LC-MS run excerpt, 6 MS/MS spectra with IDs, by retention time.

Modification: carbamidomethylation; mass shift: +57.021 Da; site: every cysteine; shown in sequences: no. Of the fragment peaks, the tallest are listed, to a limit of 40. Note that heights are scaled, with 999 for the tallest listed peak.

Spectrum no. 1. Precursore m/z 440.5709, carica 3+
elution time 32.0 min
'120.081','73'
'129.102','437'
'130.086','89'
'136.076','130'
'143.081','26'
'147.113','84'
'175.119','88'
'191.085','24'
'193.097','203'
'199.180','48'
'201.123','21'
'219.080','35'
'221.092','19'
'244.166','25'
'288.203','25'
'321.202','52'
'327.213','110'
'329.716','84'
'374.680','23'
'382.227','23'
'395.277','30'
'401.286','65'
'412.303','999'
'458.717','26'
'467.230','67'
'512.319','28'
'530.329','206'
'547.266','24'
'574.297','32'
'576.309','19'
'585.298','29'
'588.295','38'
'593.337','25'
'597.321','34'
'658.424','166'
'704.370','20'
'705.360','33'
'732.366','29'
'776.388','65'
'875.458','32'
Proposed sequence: LLSMVAEKDSAR
Estimated confidence: 0.90
Mods: none
Backbone bonds with an ion: 5 of 11
Organism: Fervidobacterium pennivorans
Measured neutral mass: 1318.691 Da
Peak assignments:
mz,ion
175.119,y1
199.180,a2
547.266,y10++
576.309,y5
776.388,y7
875.458,y8

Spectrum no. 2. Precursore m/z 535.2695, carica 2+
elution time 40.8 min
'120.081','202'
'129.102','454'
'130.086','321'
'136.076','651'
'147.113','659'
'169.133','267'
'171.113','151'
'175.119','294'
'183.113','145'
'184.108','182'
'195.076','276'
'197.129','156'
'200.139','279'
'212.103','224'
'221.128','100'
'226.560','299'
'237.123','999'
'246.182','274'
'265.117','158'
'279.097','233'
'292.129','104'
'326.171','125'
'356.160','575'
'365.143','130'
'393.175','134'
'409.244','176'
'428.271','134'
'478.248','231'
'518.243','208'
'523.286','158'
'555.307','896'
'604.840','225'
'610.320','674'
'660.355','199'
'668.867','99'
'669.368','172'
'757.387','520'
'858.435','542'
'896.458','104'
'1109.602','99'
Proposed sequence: NPTFSNYVK
Estimated confidence: 0.99
Mods: none
Backbone bonds with an ion: 8 of 8
Organism: Fervidobacterium pennivorans
Measured neutral mass: 1068.524 Da
Peak assignments:
mz,ion
120.081,imm(F)
129.102,y1-H2O
130.086,y1-NH3
136.076,imm(Y)
147.113,y1
184.108,a2
195.076,b2-NH3
212.103,b2
246.182,y2
365.143,int SNY
409.244,y3
478.248,y8++
523.286,y4
610.320,y5
757.387,y6
858.435,y7

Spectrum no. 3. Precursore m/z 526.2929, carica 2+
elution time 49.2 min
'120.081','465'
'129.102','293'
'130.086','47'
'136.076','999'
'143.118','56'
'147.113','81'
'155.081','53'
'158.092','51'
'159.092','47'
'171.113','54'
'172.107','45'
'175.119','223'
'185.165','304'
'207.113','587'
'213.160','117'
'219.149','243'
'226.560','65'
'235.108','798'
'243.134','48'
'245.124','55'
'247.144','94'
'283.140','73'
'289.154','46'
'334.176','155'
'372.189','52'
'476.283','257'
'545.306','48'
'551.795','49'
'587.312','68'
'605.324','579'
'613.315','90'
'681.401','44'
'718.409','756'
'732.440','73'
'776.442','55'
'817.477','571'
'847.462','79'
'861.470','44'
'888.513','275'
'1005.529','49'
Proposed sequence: YAVIETISR
Estimated confidence: 0.99
Mods: none
Backbone bonds with an ion: 6 of 8
Organism: Fervidobacterium pennivorans
Measured neutral mass: 1050.571 Da
Peak assignments:
mz,ion
136.076,imm(Y)
143.118,int AV-CO
158.092,y1-NH3
171.113,int AV
175.119,y1
185.165,int VI-CO
207.113,a2
213.160,int VI
235.108,b2
243.134,int IE
245.124,y2-NH3
334.176,b3
476.283,y4
587.312,y5-H2O
605.324,y5
718.409,y6
817.477,y7
888.513,y8

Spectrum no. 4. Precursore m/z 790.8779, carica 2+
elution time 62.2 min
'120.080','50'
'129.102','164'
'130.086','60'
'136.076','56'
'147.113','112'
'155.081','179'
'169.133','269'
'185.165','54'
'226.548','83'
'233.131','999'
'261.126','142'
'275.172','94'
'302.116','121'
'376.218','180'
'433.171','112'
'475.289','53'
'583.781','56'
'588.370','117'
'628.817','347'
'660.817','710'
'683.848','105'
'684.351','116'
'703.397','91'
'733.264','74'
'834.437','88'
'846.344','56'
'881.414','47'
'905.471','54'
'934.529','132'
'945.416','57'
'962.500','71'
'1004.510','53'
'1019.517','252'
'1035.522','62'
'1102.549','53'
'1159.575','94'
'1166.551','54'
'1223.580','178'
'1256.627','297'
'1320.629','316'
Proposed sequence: M(+15.99)IPGM(+15.99)GGAMDLVTGAK
Estimated confidence: 0.99
Mods: oxidation on M1 and oxidation on M5
Backbone bonds with an ion: 13 of 15
Organism: Fervidobacterium pennivorans
Measured neutral mass: 1579.741 Da
Peak assignments:
mz,ion
129.102,y1-H2O
130.086,y1-NH3
147.113,y1
155.081,int PG
233.131,a2
261.126,b2
275.172,y3
302.116,int PGM(+15.99)
376.218,y4
475.289,y5
583.781,y12++
588.370,y6
628.817,y14-CH4SO++
660.817,y14++
703.397,y7
834.437,y8
905.471,y9
962.500,y10
1019.517,y11
1102.549,y12-CH4SO
1159.575,y13-CH4SO
1166.551,y12
1223.580,y13
1256.627,y14-CH4SO
1320.629,y14

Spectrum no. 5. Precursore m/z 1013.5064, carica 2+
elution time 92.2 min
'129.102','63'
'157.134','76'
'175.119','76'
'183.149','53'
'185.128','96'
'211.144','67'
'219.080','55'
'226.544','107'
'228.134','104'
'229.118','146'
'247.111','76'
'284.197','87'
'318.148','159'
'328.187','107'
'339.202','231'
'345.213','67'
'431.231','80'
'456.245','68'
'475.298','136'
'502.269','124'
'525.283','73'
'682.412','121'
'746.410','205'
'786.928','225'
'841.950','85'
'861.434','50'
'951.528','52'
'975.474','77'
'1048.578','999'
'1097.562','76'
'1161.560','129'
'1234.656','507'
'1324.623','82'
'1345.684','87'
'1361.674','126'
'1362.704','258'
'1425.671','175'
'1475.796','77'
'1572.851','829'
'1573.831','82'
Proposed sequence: AIVM(+15.99)AVTYWNDPEM(+15.99)LLK
Estimated confidence: 0.99
Mods: oxidation on M4 and oxidation on M14
Backbone bonds with an ion: 10 of 16
Organism: Fervidobacterium pennivorans
Measured neutral mass: 2024.998 Da
Peak assignments:
mz,ion
129.102,y1-H2O
157.134,a2
185.128,b2
284.197,b3
431.231,b4
502.269,b5
682.412,y6-CH4SO
746.410,y6
861.434,y7
975.474,y8
1097.562,y9-CH4SO
1161.560,y9
1324.623,y10
1361.674,y11-CH4SO
1425.671,y11

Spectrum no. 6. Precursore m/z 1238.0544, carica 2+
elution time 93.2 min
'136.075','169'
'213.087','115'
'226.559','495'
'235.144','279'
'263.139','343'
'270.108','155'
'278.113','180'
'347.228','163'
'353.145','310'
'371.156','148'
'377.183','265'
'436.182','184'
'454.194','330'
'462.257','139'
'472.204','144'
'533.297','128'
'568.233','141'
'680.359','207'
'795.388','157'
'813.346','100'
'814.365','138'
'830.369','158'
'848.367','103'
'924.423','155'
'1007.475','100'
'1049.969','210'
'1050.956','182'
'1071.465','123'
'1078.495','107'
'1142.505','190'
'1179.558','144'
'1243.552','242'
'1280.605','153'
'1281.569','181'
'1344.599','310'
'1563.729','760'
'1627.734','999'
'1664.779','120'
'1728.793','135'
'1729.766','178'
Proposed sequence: VYNPDGTTPWTTAM(+15.99)EDFADSLK
Estimated confidence: 0.99
Mods: oxidation on M14
Backbone bonds with an ion: 14 of 21
Organism: Fervidobacterium pennivorans
Measured neutral mass: 2474.094 Da
Peak assignments:
mz,ion
136.075,imm(Y)
213.087,int PD
235.144,a2
263.139,b2
270.108,int PDG
278.113,int YN
347.228,y3
371.156,int PDGT
377.183,b3
462.257,y4
472.204,int PDGTT
533.297,y5
680.359,y6
795.388,y7
814.365,y14++
830.369,b8-H2O
924.423,y8
1007.475,y9-CH4SO
1049.969,y19++
1071.465,y9
1142.505,y10
1179.558,y11-CH4SO
1243.552,y11
1280.605,y12-CH4SO
1344.599,y12
1563.729,y14-CH4SO
1627.734,y14
1664.779,y15-CH4SO
1728.793,y15

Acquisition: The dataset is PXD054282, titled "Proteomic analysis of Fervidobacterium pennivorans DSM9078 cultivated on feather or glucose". The sample under study is from Fervidobacterium pennivorans DSM 9078. Recorded for this sample: strain: DSM 9078; genome: CP003260. Peptides were produced with trypsin as the protease. Instrument: Orbitrap Exploris 480.